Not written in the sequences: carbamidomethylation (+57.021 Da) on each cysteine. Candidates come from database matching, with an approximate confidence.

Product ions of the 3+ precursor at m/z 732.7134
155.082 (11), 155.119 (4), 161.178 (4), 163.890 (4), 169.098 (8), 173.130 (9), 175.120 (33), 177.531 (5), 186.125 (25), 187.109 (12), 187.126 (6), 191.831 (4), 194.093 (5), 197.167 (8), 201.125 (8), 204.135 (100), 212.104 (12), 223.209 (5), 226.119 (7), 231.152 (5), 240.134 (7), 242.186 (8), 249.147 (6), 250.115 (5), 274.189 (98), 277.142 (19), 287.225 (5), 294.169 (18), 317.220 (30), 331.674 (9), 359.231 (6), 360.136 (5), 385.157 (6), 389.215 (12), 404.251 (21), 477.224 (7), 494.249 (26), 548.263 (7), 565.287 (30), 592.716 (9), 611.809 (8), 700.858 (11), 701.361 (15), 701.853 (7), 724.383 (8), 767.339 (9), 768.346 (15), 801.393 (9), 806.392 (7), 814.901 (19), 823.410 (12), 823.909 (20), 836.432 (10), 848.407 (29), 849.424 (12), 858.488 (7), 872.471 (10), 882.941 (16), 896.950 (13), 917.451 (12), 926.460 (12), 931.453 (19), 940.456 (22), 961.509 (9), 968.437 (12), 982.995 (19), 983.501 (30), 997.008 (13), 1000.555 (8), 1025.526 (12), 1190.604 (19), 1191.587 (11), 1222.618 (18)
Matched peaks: 204.14 y(2), 983.50 b(9)-NH3, 565.29 b(5), 317.22 y(3), 494.25 b(4), 186.13 y(2)-H2O, 940.46 b(17)++, 404.25 y(4), 823.91 b(15)++ M+1, 931.45 b(17)-H2O++, 814.90 b(15)-NH3++, 277.14 b(2)-NH3, 294.17 b(2), 701.36 b(12)++ M+1, 896.95 b(16)++, 997.01 b(18)++, 1025.53 b(19)++, 823.41 b(15)++, 187.11 y(2)-NH3, 700.86 b(12)++, 872.47 b(8), 331.67 b(6)++, 173.13 int(SL-CO), 169.10 int(AP), 201.13 int(SL), 477.22 b(4)-NH3, 548.26 b(5)-NH3, 187.13 y(2)-H2O M+1
Top hit: HRAEAPPLQREDSGTFSLGK
How sure: 0.99
PTMs: none; Calculated monoisotopic mass: 2195.1083 Da; Mass error: +4.6 ppm; Matched intensity: 50%; Bonds covered: 11 of 19; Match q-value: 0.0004; From protein: Interferon-inducible double-stranded RNA-dependent protein kinase activator A (Prkra, Q9WTX2); Location: 6-25; Protein's organism: Mus musculus

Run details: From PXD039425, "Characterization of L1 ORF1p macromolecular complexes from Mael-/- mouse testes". Origin (species): Mus musculus. Experimental condition: strain: C57BL/6; material: testis extract; genotype: Mael knockout; time: 3 months of age; treatment: anti-ORF1p immunoprecipitation; rnase treatment: none. Digestion was done with trypsin. Peptides were fragmented with HCD and the spectra were recorded on Q Exactive.